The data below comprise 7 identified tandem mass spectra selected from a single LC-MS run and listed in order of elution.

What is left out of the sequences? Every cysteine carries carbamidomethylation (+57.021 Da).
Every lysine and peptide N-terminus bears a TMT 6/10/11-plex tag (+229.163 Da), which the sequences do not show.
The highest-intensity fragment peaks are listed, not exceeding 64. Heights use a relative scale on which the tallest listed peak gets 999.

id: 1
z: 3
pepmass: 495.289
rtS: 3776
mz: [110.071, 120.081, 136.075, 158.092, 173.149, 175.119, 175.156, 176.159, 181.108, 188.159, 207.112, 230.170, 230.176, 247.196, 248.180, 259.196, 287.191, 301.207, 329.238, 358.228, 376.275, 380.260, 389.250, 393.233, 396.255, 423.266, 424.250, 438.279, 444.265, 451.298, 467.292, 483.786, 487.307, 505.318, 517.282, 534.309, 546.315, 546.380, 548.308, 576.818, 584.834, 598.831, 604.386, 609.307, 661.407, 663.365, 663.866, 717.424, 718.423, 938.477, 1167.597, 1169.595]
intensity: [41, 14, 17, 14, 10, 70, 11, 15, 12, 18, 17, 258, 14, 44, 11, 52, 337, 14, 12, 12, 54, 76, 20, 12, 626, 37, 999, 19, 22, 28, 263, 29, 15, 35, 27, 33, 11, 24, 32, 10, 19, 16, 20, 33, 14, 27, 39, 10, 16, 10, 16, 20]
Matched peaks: y1 +R = 175.119, y3 +TL = 389.250, y5^2 +KE = 438.279, y7^2 +TD = 546.315, b1 +Y = 393.233, b3 +TD = 609.307, b4^2 +K = 483.786, b5^2 +E = 548.308, b6^2 +T = 598.831, y1-17 = 158.092, imm(Y) = 136.075, tag ion = 230.170
Peptide: YTDKETLR
Reliability: high, 90%

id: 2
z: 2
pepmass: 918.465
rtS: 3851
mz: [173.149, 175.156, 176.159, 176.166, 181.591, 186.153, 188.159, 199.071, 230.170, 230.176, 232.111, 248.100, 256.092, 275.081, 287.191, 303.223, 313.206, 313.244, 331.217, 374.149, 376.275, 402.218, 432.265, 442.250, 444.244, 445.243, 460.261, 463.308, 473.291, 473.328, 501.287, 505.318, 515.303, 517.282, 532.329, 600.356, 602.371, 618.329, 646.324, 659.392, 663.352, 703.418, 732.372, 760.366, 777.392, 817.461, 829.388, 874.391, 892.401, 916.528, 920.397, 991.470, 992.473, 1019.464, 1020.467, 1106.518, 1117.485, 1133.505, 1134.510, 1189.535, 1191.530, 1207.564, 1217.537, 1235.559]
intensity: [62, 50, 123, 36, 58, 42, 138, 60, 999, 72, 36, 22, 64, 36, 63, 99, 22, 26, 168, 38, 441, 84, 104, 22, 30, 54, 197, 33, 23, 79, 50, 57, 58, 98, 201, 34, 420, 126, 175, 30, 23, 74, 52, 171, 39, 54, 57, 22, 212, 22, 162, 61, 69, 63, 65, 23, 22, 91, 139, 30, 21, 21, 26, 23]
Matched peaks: y1 +K = 376.275, y2 +E = 505.318, y3 +P = 602.371, y4 +T = 703.418, y5 +N = 817.461, y6 +V = 916.528, b1 +T = 331.217, b2 +E = 460.261, b3 +G = 517.282, b4 +E = 646.324, b5 +N = 760.366, b6 +C = 920.397, b7 +V = 1019.464, b8 +N = 1133.505, b2-18 = 442.250, b9-17 = 1217.537, a1 = 303.223, a2 = 432.265, a4 = 618.329, a5 = 732.372, a6 = 892.401, a7 = 991.470, internal NC = 275.081, internal NCV = 374.149, tag ion = 230.170, a7 isotope = 992.473, b7 isotope = 1020.467
Peptide: TEGENCVNTPEK
Reliability: very high, 99%

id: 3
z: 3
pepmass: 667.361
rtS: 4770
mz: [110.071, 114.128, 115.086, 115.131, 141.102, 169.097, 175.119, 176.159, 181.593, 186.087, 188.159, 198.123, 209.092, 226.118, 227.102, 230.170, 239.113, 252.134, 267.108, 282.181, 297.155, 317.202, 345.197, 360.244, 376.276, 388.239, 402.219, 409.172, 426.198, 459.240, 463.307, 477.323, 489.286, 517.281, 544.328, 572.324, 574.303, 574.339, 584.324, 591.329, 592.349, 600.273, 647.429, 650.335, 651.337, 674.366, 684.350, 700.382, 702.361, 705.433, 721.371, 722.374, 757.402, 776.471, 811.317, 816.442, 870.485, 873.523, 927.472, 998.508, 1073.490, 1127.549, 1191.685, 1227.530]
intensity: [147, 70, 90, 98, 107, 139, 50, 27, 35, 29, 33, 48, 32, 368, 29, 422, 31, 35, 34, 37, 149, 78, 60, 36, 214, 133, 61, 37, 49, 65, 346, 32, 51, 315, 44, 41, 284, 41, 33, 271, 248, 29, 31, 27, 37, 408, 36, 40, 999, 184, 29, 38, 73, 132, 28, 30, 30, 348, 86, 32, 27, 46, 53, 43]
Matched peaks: y1 +K = 376.276, y2 +S = 463.307, y3 +E = 592.349, y4 +L = 705.433, y5 +A = 776.471, y6 +P = 873.523, b1 +S = 317.202, b2 +A = 388.239, b3 +E = 517.281, b4 +G = 574.303, b5 +Q = 702.361, b7 +PQ = 927.472, b8 +A = 998.508, b9 +E = 1127.549, y3-18 = 574.339, b5-18 = 684.350, a2 = 360.244, a3 = 489.286, a5 = 674.366, internal PA-28 = 141.102, internal PA = 169.097, internal GQ = 186.087, internal QP-28 = 198.123, internal EP-18 = 209.092, internal QP = 226.118, internal EP = 227.102, internal PAL = 282.181, internal PQA = 297.155, internal PQAE = 426.198, tag ion = 230.170
Peptide: SAEGQPQAEPALESK
Reliability: very high, 99%

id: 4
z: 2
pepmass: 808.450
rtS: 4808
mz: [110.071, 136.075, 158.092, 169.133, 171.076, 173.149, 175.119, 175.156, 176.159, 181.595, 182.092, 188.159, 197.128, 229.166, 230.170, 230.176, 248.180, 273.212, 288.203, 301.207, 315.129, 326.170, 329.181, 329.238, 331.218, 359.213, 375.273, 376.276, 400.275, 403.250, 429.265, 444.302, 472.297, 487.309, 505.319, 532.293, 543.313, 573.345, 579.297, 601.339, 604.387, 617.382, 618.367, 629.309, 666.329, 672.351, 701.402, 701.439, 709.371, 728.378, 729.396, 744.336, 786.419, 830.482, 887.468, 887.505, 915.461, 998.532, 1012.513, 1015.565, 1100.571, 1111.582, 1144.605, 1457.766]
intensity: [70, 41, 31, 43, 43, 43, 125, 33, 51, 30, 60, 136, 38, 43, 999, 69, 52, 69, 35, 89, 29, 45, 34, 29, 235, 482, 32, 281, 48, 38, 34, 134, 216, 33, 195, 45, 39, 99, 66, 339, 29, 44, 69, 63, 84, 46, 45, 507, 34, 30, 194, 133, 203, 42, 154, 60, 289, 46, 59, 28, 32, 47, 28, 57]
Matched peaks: y1 +K = 376.276, y2 +E = 505.319, y3 +V = 604.387, y4 +P = 701.439, y5 +E = 830.482, y6 +G = 887.505, y7 +Q = 1015.565, y8 +E = 1144.605, b1 +E = 359.213, b2 +L = 472.297, b3 +E = 601.339, b4 +Q = 729.396, b5 +G = 786.419, b6 +E = 915.461, b7 +P = 1012.513, b8 +V = 1111.582, y2-18 = 487.309, y7-17 = 998.532, a1 = 331.218, a2 = 444.302, a3 = 573.345, a4 = 701.402, a6 = 887.468, internal PV-28 = 169.133, internal PV = 197.128, internal EQG = 315.129, internal EPV = 326.170, tag ion = 230.170
Peptide: ELEQGEPVEK
Reliability: very high, 99%

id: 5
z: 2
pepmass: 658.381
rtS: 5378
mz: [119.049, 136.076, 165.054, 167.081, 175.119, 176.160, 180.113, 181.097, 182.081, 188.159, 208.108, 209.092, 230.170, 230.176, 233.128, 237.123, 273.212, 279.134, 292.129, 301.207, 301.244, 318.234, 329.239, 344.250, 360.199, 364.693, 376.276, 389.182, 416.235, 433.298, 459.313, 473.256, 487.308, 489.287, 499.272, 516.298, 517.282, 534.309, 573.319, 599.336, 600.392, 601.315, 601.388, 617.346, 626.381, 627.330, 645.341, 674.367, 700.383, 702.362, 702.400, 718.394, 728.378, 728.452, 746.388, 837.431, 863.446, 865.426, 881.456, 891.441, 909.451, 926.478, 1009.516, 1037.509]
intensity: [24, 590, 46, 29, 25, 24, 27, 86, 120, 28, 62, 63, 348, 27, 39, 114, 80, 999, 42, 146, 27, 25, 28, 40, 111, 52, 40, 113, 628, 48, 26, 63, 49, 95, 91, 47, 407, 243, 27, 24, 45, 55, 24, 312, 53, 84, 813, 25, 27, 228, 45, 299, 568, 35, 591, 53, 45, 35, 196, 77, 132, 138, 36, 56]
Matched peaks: y1 +R = 175.119, y4 +GAG = 360.199, b1 +V = 329.239, b3 +SA = 487.308, b4 +I = 600.392, b5 +Q = 728.452, a1 = 301.244, a3 = 459.313, tag ion = 230.170
Peptide: VSAIQIDGAGR
Reliability: high, 90%

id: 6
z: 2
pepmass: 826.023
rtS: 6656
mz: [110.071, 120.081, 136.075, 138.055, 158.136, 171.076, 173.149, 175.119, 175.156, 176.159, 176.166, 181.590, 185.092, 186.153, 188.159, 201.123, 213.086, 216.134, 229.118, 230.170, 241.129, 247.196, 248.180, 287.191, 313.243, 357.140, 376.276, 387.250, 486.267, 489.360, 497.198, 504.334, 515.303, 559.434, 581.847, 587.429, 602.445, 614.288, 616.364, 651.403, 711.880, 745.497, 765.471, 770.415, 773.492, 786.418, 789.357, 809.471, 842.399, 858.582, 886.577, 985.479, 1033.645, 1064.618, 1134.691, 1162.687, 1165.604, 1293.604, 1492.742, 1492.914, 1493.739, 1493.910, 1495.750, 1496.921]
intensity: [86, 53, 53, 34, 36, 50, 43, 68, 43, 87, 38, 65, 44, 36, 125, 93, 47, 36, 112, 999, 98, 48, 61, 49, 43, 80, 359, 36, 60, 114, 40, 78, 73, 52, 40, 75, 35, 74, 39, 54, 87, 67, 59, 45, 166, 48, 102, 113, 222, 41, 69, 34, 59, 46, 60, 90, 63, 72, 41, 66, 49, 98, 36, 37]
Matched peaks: y1 +K = 376.276, y2 +L = 489.360, y4 +FE = 765.471, y7 +GEI = 1064.618, b1 +K = 587.429, b3 +GE = 773.492, b4 +I = 886.577, b5 +F = 1033.645, b6 +E = 1162.687, b6^2 = 581.847, a1 = 559.434, a3 = 745.497, a4 = 858.582, a6 = 1134.691, imm(F) = 120.081, tag ion = 230.170
Peptide: KGEIFELK
Reliability: very high, 99%

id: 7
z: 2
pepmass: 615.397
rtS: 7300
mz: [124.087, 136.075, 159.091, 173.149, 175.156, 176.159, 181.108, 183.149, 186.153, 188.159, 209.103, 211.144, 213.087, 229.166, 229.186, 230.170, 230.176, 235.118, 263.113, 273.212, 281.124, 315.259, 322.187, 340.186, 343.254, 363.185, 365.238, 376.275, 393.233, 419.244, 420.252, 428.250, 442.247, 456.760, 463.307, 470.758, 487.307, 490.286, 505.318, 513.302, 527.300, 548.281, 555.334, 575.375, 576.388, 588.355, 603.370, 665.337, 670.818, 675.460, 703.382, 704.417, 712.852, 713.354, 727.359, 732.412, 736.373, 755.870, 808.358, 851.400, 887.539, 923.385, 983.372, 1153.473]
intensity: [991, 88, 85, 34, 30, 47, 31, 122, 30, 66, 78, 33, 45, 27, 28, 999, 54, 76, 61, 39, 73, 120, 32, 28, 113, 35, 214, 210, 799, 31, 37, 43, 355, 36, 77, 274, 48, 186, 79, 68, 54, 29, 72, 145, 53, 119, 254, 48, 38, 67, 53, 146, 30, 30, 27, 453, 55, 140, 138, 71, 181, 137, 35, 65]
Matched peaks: y1 +K = 376.275, y2 +S = 463.307, y3 +L = 576.388, y4 +V = 675.460, y6 +PD = 887.539, b1 +L = 343.254, b3 +PD = 555.334, a1 = 315.259, tag ion = 230.170
Peptide: LPDVLSK
Reliability: high, 90%

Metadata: Sample species: Sus scrofa domesticus. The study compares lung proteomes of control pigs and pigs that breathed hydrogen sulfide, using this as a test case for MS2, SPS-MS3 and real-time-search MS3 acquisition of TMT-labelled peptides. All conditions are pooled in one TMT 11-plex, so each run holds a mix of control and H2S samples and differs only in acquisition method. The sample: material: lung tissue; tmt mix: control and hydrogen sulfide inhalation lung samples; fraction: fraction 4. Digestion was done with trypsin. Instrument: Orbitrap Fusion Lumos; fragmentation: HCD.